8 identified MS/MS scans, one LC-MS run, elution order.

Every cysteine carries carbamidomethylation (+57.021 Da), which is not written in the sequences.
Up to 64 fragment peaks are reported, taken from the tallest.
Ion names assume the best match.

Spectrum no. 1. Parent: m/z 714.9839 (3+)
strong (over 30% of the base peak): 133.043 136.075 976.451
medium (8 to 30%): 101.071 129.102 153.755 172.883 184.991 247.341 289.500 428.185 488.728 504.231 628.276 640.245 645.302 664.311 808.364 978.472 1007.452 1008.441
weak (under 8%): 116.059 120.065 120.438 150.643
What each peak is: 664.311 (y_5), 976.451 (y_8), 488.728 (y_8++), 645.302 (b_5), 808.364 (b_6), 1007.452 (b_8), 504.231 (b_8++), 129.102 (y_1-H2O), 628.276 (b_5-NH3), 101.071 (immonium Q), 133.043 (immonium C(cam)), 136.075 (immonium Y)
Plausible peptides:
1. KENCLYQACPSQDCNKK (probable, 90%)
Error: +0.3 ppm

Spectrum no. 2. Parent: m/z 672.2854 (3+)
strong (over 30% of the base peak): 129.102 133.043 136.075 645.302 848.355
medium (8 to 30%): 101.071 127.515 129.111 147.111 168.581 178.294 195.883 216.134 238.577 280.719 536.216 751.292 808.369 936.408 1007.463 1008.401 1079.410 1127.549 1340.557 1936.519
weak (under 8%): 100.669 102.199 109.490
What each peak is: 147.111 (y_1), 536.216 (y_4), 751.292 (y_6), 848.355 (y_7), 1008.401 (y_8), 1079.410 (y_9), 645.302 (b_5), 808.369 (b_6), 936.408 (b_7), 1007.463 (b_8), 129.102 (y_1-H2O), 101.071 (immonium Q), 133.043 (immonium C(cam)), 136.075 (immonium Y)
Plausible peptides:
1. KENCLYQACPSQDCNK (secure, 99%)
Error: +0.0 ppm

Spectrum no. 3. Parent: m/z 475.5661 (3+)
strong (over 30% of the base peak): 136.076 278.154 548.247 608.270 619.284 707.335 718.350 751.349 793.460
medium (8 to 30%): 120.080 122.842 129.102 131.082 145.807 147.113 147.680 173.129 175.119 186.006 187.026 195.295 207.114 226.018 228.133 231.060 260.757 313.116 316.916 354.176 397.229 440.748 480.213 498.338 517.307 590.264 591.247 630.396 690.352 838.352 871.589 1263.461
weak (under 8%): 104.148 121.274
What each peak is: 147.113 (y_1), 278.154 (y_2), 480.213 (y_4), 608.270 (y_5), 707.335 (y_6), 354.176 (y_6++), 548.247 (b_4), 619.284 (b_5), 718.350 (b_6), 129.102 (y_1-H2O), 590.264 (y_5-H2O), 591.247 (y_5-NH3), 228.133 (internal VQ), 120.080 (immonium F)
Plausible peptides:
1. RFEDAVVQSDMK (secure, 99%)
Error: -0.1 ppm

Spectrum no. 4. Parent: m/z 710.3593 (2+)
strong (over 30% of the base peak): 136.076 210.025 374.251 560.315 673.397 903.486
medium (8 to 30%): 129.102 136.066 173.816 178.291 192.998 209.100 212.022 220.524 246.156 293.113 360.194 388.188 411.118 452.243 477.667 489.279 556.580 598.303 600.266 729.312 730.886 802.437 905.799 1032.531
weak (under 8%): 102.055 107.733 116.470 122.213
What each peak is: 374.251 (y_3), 489.279 (y_4), 560.315 (y_5), 673.397 (y_6), 802.437 (y_7), 903.486 (y_8), 452.243 (y_8++), 1032.531 (y_9), 598.303 (y_10++), 388.188 (b_3), 129.102 (y_1-H2O), 600.266 (b_5-H2O), 729.312 (b_6-H2O), 360.194 (a_3), 293.113 (internal YE), 102.055 (immonium E), 136.076 (immonium Y)
Plausible peptides:
1. (-17.03)-QLYETELADARK (secure, 99%)
Error: -0.1 ppm

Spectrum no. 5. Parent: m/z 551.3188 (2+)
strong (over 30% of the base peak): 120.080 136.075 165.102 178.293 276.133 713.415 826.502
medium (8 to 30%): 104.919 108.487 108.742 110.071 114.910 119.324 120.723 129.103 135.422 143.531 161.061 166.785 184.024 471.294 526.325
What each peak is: 471.294 (y_5), 713.415 (y_7), 826.502 (y_8), 276.133 (b_2), 129.103 (y_1-H2O), 120.080 (immonium F)
Plausible peptides:
1. FQLELPVAGK (probable, 90%)
Error: +0.0 ppm

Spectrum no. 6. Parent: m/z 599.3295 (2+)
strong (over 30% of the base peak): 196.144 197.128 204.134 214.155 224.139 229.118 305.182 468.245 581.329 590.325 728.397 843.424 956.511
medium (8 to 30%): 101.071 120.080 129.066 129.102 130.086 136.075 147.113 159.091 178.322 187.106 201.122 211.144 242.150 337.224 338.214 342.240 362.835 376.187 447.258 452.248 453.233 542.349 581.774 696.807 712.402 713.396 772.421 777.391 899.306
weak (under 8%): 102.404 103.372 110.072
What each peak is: 147.113 (y_1), 204.134 (y_2), 305.182 (y_3), 468.245 (y_4), 581.329 (y_5), 728.397 (y_6), 843.424 (y_7), 956.511 (y_8), 242.150 (b_2), 129.102 (y_1-H2O), 130.086 (y_1-NH3), 187.106 (y_2-NH3), 224.139 (b_2-H2O), 337.224 (b_3-H2O), 452.248 (b_4-H2O), 453.233 (b_4-NH3), 712.402 (b_6-H2O), 101.071 (a_1), 214.155 (a_2), 590.325 (precursor-H2O++), 201.122 (internal LD-CO), 229.118 (internal LD), 376.187 (internal LDF), 120.080 (immonium F), 136.075 (immonium Y)
Plausible peptides:
1. QILDFIYTGK (secure, 99%)
Error: +0.3 ppm

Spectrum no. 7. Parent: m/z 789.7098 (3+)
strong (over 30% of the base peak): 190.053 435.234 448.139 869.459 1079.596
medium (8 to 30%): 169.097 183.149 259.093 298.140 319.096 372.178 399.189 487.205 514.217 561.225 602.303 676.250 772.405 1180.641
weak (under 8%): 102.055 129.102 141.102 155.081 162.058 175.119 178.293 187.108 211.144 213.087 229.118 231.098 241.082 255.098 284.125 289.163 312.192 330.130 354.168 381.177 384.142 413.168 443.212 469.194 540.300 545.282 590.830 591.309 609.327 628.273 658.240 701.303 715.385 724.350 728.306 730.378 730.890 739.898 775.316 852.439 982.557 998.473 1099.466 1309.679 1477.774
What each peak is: 175.119 (y_1), 289.163 (y_2), 545.282 (y_4), 602.303 (y_5), 715.385 (y_6), 772.405 (y_7), 869.459 (y_8), 435.234 (y_8++), 1079.596 (y_10), 540.300 (y_10++), 1180.641 (y_11), 590.830 (y_11++), 1309.679 (y_12), 1477.774 (y_14), 190.053 (b_1), 319.096 (b_2), 448.139 (b_3), 561.225 (b_4), 676.250 (b_5), 775.316 (b_6), 852.439 (y_8-NH3), 730.378 (y_14-H2O++), 255.098 (b_2-CH4SO), 384.142 (b_3-CH4SO), 658.240 (b_5-H2O), 162.058 (a_1), 141.102 (internal PA-CO), 155.081 (internal PG), 169.097 (internal PA), 183.149 (internal PI-CO), 211.144 (internal PI), 213.087 (internal DP), 229.118 (internal LD), 231.098 (internal ET), 241.082 (internal EE-H2O), 259.093 (internal EE), 284.125 (internal DPA), 298.140 (internal PAE), 312.192 (internal TPI), 330.130 (internal DVD), 354.168 (internal EEL-H2O), 372.178 (internal EEL), 399.189 (internal PAET), 413.168 (internal DPAE), 443.212 (internal LDVD), 487.205 (internal EELD), 609.327 (internal PAETPI), 102.055 (immonium E)
Plausible peptides:
1. (+42.01)-M(+15.99)EELDVDPAETPIPGLGQQNR (secure, 99%)
Error: +0.7 ppm

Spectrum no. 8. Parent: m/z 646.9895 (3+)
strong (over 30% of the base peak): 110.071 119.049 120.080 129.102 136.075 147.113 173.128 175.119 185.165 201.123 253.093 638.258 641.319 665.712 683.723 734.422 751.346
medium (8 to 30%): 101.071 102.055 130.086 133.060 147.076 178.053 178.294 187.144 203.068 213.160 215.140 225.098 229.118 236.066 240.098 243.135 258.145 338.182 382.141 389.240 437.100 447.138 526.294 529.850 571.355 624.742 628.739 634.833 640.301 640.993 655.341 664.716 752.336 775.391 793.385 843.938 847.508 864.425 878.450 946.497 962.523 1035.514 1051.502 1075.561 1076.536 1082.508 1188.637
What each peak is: 147.113 (y_1), 389.240 (y_3), 526.294 (y_4), 655.341 (y_5), 946.497 (y_7), 1075.561 (y_8), 1188.637 (y_9), 843.938 (y_13++), 253.093 (b_2), 382.141 (b_3), 638.258 (b_5), 751.346 (b_6), 864.425 (b_7), 129.102 (y_1-H2O), 130.086 (y_1-NH3), 258.145 (y_2-H2O), 225.098 (a_2), 640.993 (precursor-H2O+++), 641.319 (precursor-NH3+++), 101.071 (immonium Q), 102.055 (immonium E), 110.071 (immonium H), 136.075 (immonium Y)
Plausible peptides:
1. DHEQQILEYKEHLEK (secure, 99%)
Error: -0.8 ppm

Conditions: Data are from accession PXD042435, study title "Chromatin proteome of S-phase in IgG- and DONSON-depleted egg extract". This sample is of Xenopus laevis origin. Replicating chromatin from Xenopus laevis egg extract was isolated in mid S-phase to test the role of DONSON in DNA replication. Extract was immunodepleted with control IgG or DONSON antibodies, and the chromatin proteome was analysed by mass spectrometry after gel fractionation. Conditions of this sample: material: egg extract replicating chromatin; fraction: band 07. The enzyme used for digestion was trypsin. Mass spectrometer used: Orbitrap Fusion Lumos.